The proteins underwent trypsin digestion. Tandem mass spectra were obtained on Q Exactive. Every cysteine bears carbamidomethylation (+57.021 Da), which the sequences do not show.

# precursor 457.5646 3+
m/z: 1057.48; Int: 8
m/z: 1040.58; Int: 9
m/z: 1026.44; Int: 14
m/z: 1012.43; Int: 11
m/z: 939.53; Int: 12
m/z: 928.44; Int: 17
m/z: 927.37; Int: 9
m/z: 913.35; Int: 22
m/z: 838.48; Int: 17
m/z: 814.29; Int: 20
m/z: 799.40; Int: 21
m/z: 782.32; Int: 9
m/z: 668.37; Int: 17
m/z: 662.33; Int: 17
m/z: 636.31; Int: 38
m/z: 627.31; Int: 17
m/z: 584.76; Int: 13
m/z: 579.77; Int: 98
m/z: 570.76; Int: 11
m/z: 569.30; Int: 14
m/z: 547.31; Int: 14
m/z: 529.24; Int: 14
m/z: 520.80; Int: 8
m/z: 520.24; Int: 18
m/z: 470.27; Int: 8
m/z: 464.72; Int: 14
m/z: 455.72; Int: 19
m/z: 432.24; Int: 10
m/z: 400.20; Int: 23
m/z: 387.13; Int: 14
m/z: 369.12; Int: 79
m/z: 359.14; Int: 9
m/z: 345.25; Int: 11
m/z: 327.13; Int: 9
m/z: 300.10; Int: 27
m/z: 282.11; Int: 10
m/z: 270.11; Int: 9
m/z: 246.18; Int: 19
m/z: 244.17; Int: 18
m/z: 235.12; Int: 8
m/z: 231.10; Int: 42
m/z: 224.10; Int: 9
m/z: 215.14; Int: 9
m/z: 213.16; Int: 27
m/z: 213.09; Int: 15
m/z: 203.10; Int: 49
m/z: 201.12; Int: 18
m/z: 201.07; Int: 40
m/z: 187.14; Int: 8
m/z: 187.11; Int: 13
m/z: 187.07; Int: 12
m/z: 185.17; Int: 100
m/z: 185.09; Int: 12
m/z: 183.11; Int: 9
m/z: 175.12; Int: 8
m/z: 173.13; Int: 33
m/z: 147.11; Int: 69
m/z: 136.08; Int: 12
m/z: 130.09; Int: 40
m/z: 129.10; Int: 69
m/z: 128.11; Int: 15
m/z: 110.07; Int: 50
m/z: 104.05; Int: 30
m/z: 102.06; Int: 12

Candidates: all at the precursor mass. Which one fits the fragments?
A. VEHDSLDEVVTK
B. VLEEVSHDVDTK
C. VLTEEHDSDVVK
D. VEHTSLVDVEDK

Option: C; peptide: VLTEEHDSDVVK.

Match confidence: confident
Fragment ions: {"102.06": "imm(E)", "110.07": "imm(H)", "129.10": "y1-18", "130.09": "y1-17", "147.11": "y1", "173.13": "y3^2", "185.17": "a2", "187.14": "internal-LT-28", "203.10": "internal-TE-28", "213.09": "internal-TE-18", "213.16": "b2", "215.14": "internal-LT", "231.10": "internal-TE", "246.18": "y2", "345.25": "y3", "400.20": "y7^2", "455.72": "y8-18^2", "464.72": "y8^2", "520.24": "y9-18^2", "529.24": "y9^2", "547.31": "y5", "570.76": "y10-18^2", "579.77": "y10^2", "627.31": "y11-18^2", "636.31": "y11^2", "662.33": "y6", "799.40": "y7", "928.44": "y8", "1026.44": "b9", "1057.48": "y9"}